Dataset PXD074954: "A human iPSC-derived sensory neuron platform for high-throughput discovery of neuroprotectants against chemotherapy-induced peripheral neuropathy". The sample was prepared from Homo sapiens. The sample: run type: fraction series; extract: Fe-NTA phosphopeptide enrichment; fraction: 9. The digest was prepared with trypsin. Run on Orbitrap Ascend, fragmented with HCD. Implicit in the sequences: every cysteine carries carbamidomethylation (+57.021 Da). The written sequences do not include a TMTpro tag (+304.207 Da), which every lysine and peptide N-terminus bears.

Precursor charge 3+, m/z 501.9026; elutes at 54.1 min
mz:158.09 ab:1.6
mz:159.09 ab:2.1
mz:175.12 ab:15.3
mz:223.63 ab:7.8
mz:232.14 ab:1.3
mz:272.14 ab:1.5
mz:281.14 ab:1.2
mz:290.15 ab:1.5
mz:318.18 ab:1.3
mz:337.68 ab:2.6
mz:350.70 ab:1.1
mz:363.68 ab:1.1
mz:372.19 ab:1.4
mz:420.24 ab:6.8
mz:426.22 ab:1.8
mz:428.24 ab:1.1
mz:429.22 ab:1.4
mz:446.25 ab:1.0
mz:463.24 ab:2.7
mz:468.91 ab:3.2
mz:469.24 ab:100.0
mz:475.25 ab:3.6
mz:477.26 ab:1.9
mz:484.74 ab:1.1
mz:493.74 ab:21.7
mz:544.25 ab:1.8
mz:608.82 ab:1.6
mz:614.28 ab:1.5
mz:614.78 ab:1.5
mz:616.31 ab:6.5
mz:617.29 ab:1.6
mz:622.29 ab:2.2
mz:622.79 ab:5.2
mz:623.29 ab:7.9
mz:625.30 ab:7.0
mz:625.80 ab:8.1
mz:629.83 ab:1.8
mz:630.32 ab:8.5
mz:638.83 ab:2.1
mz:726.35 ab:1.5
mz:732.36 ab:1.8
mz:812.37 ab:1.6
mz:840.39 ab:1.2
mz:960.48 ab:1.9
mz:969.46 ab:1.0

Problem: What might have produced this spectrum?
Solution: DGWS[+79.9663]LDRDR
Assignment confidence: 99%

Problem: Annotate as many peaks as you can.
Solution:
  469.24 p-H3PO4+++
  493.74 y8-H3PO4++
  175.12 y1
  223.63 y3++
  420.24 b1
  616.31 b8-H3PO4++
  337.68 y5++
  159.09 W immonium
  477.26 b2
  960.48 b6-H3PO4
  544.25 y4-NH3
  732.36 b4-H3PO4
  158.09 y1-NH3
  272.14 y2-H2O
  290.15 y2
  429.22 y3-NH3
  372.19 y6-H3PO4++
  281.14 y4++
  428.24 y3-H2O
  446.25 y3

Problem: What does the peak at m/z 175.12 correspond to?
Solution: m/z 175.12 is labelled y1, which refers to the last residue (R), charge 1+.

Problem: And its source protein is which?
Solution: RNA-binding protein 15 (RBM15, Q96T37), residues 619 to 627.

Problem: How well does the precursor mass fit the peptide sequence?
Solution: By calculation the m/z is 501.9019, which means an error of +1.3 ppm.